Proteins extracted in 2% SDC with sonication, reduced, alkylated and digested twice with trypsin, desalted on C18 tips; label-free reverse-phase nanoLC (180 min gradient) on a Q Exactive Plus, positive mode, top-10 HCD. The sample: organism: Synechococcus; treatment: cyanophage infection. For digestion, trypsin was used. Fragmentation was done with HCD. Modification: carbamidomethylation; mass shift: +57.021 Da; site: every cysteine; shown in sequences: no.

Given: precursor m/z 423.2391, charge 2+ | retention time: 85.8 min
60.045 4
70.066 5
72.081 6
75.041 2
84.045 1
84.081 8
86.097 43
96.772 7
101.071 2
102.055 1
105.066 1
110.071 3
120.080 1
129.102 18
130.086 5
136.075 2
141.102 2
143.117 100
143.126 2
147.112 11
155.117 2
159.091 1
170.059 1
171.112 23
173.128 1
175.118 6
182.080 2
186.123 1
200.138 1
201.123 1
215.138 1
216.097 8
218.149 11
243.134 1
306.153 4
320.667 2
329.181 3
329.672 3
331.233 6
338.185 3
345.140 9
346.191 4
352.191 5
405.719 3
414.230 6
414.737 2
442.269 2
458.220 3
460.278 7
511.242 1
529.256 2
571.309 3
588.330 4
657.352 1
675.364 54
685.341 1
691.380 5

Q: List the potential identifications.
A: GLSQEIAK
Conf.: 0.99

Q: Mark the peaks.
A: 143.117 is a2, 675.364 is y6, 86.097 is Imm-L/I, 171.112 is b2, 129.102 is y1-H2O, 147.112 is y1, 218.149 is y2, 345.140 is internal SQE, 84.081 is Imm-K-NH3, 216.097 is internal SQ, 460.278 is y4, 414.230 is precursor-H2O(2+), 331.233 is y3, 130.086 is y1-NH3, 588.330 is y5, 60.045 is Imm-S, 458.220 is internal LSQE, 329.672 is y6-NH3(2+), 571.309 is y5-NH3, 329.181 is y6-H2O(2+), 338.185 is y6(2+), 101.071 is Imm-Q, 215.138 is internal EI-CO, 84.045 is Imm-E-H2O, 201.123 is y2-NH3, 243.134 is internal EI, 657.352 is y6-H2O, 102.055 is Imm-E, 200.138 is y2-H2O